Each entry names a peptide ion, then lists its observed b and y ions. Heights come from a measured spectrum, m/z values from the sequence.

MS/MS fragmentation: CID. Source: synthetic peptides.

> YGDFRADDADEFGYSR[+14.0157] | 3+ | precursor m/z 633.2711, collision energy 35
221.092 ... 2 "b2",
276.167 ... 7 "y2",
322.164 ... 7 "y5(2+)",
336.119 ... 4 "b3",
386.685 ... 1 "y6(2+)",
413.180 ... 2 "b7(2+)",
439.230 ... 21 "y3",
444.198 ... 3 "y7(2+)",
470.693 ... 6 "b8(2+)",
479.717 ... 2 "y8(2+)",
483.187 ... 3 "b4",
496.251 ... 100 "y4",
506.212 ... 5 "b9(2+)",
563.725 ... 27 "b10(2+)",
594.744 ... 2 "y10(2+)",
639.289 ... 2 "b5",
643.320 ... 54 "y5",
701.781 ... 48 "b12(2+)",
708.313 ... 5 "y12(2+)",
710.326 ... 1 "b6",
730.292 ... 14 "b13(2+)",
772.362 ... 12 "y6",
781.847 ... 8 "y13(2+)",
811.823 ... 5 "b14(2+)",
825.353 ... 4 "b7",
839.361 ... 15 "y14(2+)",
855.339 ... 3 "b15(2+)",
867.871 ... 13 "y15(2+)",
887.389 ... 7 "y7",
940.380 ... 5 "b8",
958.427 ... 2 "y8",
1011.417 ... 8 "b9",
1126.444 ... 6 "b10",
1255.486 ... 10 "b11"

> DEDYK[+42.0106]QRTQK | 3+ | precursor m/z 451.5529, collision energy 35
245.077 ... 11 "b2",
330.693 ... 3 "y5(2+)",
360.104 ... 3 "b3",
415.746 ... 8 "y6(2+)",
497.277 ... 18 "y7(2+)",
554.791 ... 100 "y8(2+)",
619.312 ... 1 "y9(2+)"

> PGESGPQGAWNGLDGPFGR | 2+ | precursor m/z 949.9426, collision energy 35
284.124 ... 2 "b3",
371.156 ... 2 "b4",
428.178 ... 1 "b5",
476.262 ... 4 "y4",
533.283 ... 100 "y5",
648.310 ... 15 "y6",
653.289 ... 7 "b7",
710.310 ... 2 "b8",
736.357 ... 4 "y14(2+)",
761.394 ... 4 "y7",
764.868 ... 7 "y15(2+)",
781.348 ... 9 "b9",
808.384 ... 10 "y16(2+)",
818.416 ... 23 "y8",
872.906 ... 1 "y17(2+)",
901.416 ... 2 "y18(2+)",
932.458 ... 32 "y9",
967.427 ... 5 "b10",
1081.470 ... 8 "b11",
1118.538 ... 33 "y10",
1138.491 ... 1 "b12",
1189.575 ... 10 "y11",
1246.596 ... 28 "y12",
1251.575 ... 5 "b13",
1366.602 ... 66 "b14",
1374.655 ... 2 "y13",
1423.624 ... 1 "b15",
1471.708 ... 12 "y14",
1528.729 ... 7 "y15",
1615.761 ... 4 "y16",
1667.745 ... 1 "b17"

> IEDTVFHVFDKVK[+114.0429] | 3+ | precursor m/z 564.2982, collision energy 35
243.134 ... 8 "b2",
261.156 ... 2 "y1",
358.161 ... 2 "b3",
421.706 ... 2 "b7(2+)",
471.240 ... 2 "b8(2+)",
488.319 ... 1 "y3",
493.775 ... 2 "y7(2+)",
544.774 ... 3 "b9(2+)",
558.277 ... 1 "b5",
603.346 ... 1 "y4",
616.843 ... 2 "y9(2+)",
667.367 ... 10 "y10(2+)",
715.869 ... 7 "b12(2+)",
724.880 ... 100 "y11(2+)",
750.414 ... 5 "y5",
789.402 ... 18 "y12(2+)",
849.483 ... 2 "y6"